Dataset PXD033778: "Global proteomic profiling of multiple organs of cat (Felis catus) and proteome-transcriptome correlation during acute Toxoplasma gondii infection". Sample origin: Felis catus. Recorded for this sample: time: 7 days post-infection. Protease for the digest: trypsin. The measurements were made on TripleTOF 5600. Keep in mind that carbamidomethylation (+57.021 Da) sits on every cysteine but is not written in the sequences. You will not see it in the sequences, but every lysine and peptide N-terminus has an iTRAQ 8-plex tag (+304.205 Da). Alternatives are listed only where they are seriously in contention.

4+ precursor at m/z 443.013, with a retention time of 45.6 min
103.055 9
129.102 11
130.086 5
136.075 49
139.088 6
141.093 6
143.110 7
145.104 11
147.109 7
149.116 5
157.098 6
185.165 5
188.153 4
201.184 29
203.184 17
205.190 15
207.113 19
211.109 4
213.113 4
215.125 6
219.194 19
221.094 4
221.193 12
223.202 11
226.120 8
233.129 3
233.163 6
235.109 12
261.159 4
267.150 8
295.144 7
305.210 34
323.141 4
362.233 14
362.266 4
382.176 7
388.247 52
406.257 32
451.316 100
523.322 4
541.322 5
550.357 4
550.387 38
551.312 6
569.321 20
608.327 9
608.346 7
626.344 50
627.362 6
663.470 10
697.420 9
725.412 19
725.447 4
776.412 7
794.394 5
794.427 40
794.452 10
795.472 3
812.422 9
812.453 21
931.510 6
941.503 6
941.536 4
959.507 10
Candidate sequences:
1. TYGVSFFLVK, probability 99%
Modified residues: only the fixed ones
Elemental formula: C72[13C]14H133N17[15N]2O20
Theoretical neutral mass: 1768.0385 Da
Share of listed intensity explained: 62%
Bond coverage: 9 of 9
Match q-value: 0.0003
Residues whose order the peaks leave open: none
Interpreted peaks:
y1: 451.32
b3: 626.34
imm. Y: 136.08
b5-H2O: 794.43
y2: 550.39
cleaved tag: 305.21
b1: 406.26
b5: 812.45
b2: 569.32
SF-CO internal: 207.11
b4: 725.41
SF internal: 235.11
GV-CO internal: 129.10
b6: 959.51
y3: 663.47
a4: 697.42
b3-H2O: 608.33
FF-CO internal: 267.15
SFF internal: 382.18
FF internal: 295.14
FL-CO internal: 233.16
b6-H2O: 941.50
GV internal: 157.10
b2-H2O: 551.31
a2: 541.32
YG internal: 221.09
FL internal: 261.16